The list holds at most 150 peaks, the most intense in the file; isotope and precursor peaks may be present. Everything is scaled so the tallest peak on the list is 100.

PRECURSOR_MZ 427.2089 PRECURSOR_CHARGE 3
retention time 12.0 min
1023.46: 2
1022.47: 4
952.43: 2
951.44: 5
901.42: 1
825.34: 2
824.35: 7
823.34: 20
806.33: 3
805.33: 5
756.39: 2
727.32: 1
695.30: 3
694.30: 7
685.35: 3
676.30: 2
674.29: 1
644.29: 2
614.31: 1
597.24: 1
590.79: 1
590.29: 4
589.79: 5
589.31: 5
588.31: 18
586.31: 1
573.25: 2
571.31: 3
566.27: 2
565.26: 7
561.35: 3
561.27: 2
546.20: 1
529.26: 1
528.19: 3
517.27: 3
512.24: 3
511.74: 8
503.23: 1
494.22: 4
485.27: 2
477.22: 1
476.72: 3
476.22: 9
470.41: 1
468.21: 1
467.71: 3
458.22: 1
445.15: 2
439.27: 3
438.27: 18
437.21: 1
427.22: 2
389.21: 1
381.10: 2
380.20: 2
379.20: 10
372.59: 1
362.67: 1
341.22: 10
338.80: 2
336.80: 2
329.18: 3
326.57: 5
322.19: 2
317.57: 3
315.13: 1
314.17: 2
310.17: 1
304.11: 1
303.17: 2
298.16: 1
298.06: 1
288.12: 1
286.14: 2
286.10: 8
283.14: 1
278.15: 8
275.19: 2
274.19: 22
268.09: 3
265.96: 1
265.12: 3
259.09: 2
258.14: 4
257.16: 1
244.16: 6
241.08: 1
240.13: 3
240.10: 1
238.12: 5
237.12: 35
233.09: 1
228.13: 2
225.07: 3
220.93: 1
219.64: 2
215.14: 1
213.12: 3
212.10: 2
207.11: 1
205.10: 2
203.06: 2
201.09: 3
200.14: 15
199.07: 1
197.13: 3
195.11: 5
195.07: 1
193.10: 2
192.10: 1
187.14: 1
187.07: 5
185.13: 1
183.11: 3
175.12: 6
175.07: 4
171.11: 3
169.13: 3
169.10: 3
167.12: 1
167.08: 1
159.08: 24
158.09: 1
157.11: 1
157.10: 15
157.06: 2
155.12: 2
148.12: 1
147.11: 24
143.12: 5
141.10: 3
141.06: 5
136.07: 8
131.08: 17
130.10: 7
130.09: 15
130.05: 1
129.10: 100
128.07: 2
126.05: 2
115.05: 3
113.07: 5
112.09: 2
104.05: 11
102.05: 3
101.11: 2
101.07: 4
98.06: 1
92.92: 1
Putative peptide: TGVAKEEADTMK
ID confidence: almost certain, 99%
Mods: none; Precursor mass error: -6.0 ppm; Share of listed intensity explained: 49%; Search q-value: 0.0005; Taxon: Nitrospira moscoviensis; Precursor neutral mass: 1278.605 Da; Stretches of unproven order: none
Interpreted peaks: 147.11 y1; 278.15 y2; 379.20 y3; 494.22 y4; 565.26 y5; 283.14 y5 2+; 694.30 y6; 823.34 y7; 951.44 y8; 476.22 y8 2+; 1022.47 y9; 511.74 y9 2+; 561.27 y10 2+; 589.79 y11 2+; 159.08 b2; 258.14 b3; 329.18 b4; 586.31 b6; 901.42 b9; 129.10 y1-H2O; 130.09 y1-NH3; 676.30 y6-H2O; 805.33 y7-H2O; 467.71 y8-NH3 2+; 141.06 b2-H2O; 240.13 b3-H2O; 131.08 a2; 228.13 internal-GVA; 288.12 internal-ADT; 101.11 imm. K; 102.05 imm. E; 104.05 imm. M; 130.10 y1-H2O isotope; 148.12 y1 isotope; 380.20 y3 isotope; 468.21 y8-NH3 2+ isotope; 476.72 y8 2+ isotope; 512.24 y9 2+ isotope; 566.27 y5 isotope; 590.29 y11 2+ isotope; 590.79 y11 2+ 2nd isotope; 824.35 y7 isotope

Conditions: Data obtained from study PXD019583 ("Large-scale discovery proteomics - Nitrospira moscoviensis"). organism=Nitrospira moscoviensis. Sample conditions: run type: fraction series; strain: M-1; genome: NZ_CP011801.1; material: cells; medium: NOB mineral salts medium with nitrite; setting: membrane bioreactor, steady state; extract: soluble protein fraction, high pH reversed-phase fractionated; fraction: high pH fraction 1. Digestion was done with trypsin. Measured on Q Exactive.